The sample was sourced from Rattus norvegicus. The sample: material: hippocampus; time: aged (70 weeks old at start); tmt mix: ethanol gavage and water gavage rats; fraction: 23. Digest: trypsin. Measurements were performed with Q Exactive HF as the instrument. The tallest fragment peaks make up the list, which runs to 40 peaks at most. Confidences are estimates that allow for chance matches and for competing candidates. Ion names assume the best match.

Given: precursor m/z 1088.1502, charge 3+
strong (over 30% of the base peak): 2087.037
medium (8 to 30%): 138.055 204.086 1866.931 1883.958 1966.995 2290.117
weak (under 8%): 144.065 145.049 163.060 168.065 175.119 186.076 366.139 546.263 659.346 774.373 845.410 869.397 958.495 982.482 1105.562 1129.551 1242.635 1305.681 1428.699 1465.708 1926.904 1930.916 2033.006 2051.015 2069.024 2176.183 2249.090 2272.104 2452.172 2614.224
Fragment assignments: 175.119: y1; 546.263: y4; 659.346: y5; 774.373: y6; 845.410: y7; 958.495: y8; 1105.562: y9; 1305.681: y11; 1465.708: y12; 138.055: oxonium HexNAc fragment; 144.065: oxonium HexNAc fragment; 168.065: oxonium HexNAc-2H2O; 186.076: oxonium HexNAc-H2O; 204.086: oxonium HexNAc; 366.139: oxonium HexHexNAc; 1883.958: Y0; 2087.037: Y1; 2290.117: Y2; 2452.172: Y3; 2614.224: Y4
Peptide candidates:
  (+304.21)-N(+1378.48)C(+57.02)SIFLADINQER [probable, 90%]
PTMs: a TMTpro tag on the N-terminus, an N-glycan of composition HexNAc2Hex6 on N1 and carbamidomethylation on C2
Theoretical neutral mass: 3261.4289 Da
Error: -0.0 ppm
Bonds covered: 9 of 12
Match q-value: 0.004
Protein match: Palmitoyl-protein thioesterase 1 (Ppt1, P45479)
Location: 197-209
Measured neutral mass: 3261.429 Da